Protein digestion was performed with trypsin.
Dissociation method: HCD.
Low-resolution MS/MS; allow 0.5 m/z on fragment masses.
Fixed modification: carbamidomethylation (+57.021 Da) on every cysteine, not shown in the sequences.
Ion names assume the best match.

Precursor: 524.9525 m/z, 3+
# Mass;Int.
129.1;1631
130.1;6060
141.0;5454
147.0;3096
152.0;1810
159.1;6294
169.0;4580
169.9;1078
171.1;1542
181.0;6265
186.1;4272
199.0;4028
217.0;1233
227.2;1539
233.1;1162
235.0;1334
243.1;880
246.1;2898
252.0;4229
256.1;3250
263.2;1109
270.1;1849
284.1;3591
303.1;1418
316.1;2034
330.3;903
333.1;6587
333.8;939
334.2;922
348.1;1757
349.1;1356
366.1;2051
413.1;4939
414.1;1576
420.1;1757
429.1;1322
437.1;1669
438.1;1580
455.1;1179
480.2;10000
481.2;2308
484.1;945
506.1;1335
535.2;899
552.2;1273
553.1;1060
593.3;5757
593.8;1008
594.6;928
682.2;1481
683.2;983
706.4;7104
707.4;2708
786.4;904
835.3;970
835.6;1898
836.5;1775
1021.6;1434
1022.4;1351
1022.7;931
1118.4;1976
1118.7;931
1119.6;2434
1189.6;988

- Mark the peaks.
  147.0: y1 +K | 246.1: y2 +V | 333.1: y3 +S | 480.2: y4 +F | 593.3: y5 +I | 706.4: y6 +L | 1021.6: y8 +WE | 1118.4: y9 +P | 1189.6: y10 +A | 186.1: b2 +AN | 455.1: b5 +PTA | 552.2: b6 +P | 316.1: y3-17 | 169.0: b2-17 | 366.1: b4-18 | 437.1: b5-18 | 535.2: b6-17 | 159.1: immonium W | 481.2: y4 13C | 707.4: y6 13C

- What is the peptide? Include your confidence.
  #1 ANPTAPWELIFSVK	0.99